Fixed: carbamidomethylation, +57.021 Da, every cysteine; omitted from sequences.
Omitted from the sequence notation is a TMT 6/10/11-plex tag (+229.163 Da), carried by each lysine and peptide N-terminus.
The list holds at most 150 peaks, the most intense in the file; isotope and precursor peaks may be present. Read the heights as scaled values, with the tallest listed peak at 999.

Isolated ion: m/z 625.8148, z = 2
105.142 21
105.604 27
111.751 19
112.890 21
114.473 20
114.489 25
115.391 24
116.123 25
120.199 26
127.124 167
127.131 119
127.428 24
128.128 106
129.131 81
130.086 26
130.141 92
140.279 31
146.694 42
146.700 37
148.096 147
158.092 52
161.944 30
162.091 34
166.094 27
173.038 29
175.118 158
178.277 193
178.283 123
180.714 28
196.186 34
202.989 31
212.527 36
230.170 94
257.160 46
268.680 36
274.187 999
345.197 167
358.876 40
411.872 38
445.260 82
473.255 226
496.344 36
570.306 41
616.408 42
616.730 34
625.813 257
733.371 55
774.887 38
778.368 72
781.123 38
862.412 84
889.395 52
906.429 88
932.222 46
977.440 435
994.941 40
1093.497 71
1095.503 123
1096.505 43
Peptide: DQPYEDVR
Conf.: 0.99
Modified residues: only the fixed ones
Precursor error: +0.7 ppm
Matched intensity: 67%
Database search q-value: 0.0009
Termini: one end was not made by the enzyme
Residues whose order the peaks leave open: none
Peak assignments: [(274.187, "y2+"), (977.440, "b6+"), (625.813, "p++"), (473.255, "b2+"), (127.124, "tag reporter"), (345.197, "b1+"), (175.118, "y1+"), (127.131, "tag reporter"), (128.128, "tag reporter"), (230.170, "tag ion"), (130.141, "tag reporter"), (906.429, "y7+"), (862.412, "b5+"), (445.260, "a2+"), (129.131, "tag reporter"), (778.368, "y6+"), (733.371, "b4+"), (158.092, "y1-NH3+"), (889.395, "y7-NH3+"), (257.160, "y2-NH3+"), (570.306, "b3+")]

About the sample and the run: The study's record names Canis lupus familiaris and Angiostrongylus vasorum. Recorded for this sample: material: plasma (citrate); health: healthy; tmt channels: Angiostrongylus vasorum ESP-treated and PBS control, 5 dogs each; extract: post-polymer N-terminal peptides (TAILS). Proteins were digested with trypsin. Instrument and fragmentation method: Orbitrap Fusion Lumos, HCD.